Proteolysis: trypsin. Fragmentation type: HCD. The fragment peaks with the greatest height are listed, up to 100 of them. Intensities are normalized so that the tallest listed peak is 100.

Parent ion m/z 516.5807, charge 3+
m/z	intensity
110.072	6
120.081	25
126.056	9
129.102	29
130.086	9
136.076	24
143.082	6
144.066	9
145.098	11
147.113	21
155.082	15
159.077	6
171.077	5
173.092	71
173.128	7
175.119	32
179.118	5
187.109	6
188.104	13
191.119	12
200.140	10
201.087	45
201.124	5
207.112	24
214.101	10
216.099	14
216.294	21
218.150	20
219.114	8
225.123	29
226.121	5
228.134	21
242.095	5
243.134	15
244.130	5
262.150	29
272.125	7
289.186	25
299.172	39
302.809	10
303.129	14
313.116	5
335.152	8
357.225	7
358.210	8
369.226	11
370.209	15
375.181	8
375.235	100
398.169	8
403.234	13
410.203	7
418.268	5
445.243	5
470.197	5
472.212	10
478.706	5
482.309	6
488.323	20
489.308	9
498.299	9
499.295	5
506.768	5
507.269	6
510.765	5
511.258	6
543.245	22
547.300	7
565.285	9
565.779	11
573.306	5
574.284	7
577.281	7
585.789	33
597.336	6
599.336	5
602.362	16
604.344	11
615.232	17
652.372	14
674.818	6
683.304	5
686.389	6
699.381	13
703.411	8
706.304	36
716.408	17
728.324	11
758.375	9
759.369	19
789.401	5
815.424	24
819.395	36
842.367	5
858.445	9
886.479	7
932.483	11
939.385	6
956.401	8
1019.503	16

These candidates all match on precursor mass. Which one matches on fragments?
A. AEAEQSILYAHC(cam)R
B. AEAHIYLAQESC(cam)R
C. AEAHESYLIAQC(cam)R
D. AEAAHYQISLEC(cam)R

(A)

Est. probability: 99%
Peak annotations: 173.09 (a2) | 201.09 (b2) | 819.40 (y6) | 706.30 (y5) | 175.12 (y1) | 136.08 (imm. Y) | 543.25 (y4) | 1019.50 (y8) | 932.48 (y7) | 565.78 (y9-17^2+) | 472.21 (y3) | 565.29 (y9-18^2+) | 335.15 (y2) | 272.13 (b3) | 410.20 (y6^2+) | 574.28 (y9^2+) | 110.07 (imm. H) | 244.13 (a3)
Looks chimeric with: FAELQSPNK, 2+, precursor 517.27. Ions: 147.11 (y1) | 219.11 (b2) | 358.21 (y3) | 445.24 (y4) | 686.39 (y6) | 815.42 (y7)